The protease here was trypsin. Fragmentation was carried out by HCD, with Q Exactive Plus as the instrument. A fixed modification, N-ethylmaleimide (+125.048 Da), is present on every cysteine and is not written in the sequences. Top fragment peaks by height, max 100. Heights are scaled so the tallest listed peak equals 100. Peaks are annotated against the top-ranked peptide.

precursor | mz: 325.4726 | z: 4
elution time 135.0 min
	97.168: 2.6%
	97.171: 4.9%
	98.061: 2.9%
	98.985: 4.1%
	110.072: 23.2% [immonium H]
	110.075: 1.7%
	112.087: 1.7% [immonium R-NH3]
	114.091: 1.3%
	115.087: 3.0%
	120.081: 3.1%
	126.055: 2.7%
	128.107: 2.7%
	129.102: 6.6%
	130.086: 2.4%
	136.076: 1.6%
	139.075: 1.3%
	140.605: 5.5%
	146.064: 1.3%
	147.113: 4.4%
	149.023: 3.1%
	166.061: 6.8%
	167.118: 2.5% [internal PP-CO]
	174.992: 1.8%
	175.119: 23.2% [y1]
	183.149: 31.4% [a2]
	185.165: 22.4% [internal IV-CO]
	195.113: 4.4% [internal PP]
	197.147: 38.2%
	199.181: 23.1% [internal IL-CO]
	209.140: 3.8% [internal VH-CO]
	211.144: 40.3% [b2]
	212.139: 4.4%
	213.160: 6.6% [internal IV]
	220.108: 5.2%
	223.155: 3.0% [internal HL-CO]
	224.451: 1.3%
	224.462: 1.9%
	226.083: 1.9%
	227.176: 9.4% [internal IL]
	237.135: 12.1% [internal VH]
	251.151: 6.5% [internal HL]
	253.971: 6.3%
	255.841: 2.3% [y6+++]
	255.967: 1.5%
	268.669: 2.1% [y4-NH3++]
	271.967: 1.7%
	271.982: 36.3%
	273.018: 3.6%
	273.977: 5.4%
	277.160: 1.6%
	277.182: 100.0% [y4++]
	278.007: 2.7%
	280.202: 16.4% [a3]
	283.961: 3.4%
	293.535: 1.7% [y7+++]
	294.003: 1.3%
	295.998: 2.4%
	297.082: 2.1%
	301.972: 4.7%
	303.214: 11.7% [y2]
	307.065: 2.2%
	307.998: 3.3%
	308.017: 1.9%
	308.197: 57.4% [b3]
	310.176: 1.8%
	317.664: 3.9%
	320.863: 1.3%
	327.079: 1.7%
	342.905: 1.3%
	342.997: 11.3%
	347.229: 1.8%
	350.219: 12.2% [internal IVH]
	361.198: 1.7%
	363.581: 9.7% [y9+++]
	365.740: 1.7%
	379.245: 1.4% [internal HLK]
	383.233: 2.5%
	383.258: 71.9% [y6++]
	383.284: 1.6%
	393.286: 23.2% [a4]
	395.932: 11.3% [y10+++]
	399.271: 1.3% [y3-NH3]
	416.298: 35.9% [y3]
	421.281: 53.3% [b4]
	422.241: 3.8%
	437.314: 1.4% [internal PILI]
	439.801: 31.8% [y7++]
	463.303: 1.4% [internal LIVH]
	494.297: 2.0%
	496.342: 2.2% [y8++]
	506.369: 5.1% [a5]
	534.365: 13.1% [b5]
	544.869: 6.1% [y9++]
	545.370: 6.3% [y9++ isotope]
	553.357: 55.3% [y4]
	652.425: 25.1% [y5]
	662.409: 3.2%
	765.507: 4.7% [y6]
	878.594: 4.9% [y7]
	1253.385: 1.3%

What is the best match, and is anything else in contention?
#1 LPPILIVHLKR [99%]

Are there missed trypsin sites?
1 missed, following K10.

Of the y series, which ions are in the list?
y1, y2, y3, y4, y5, y6, y7, y8, y9 and y10.

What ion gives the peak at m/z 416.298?
The identity of the m/z 416.298 peak is y3: the last 3 residues (LKR), charge 1+.

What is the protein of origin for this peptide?
Ubiquitin carboxyl-terminal hydrolase 32 (Usp32, M9PD06), residues 1463 to 1473; number of other genes with the same peptide: 1.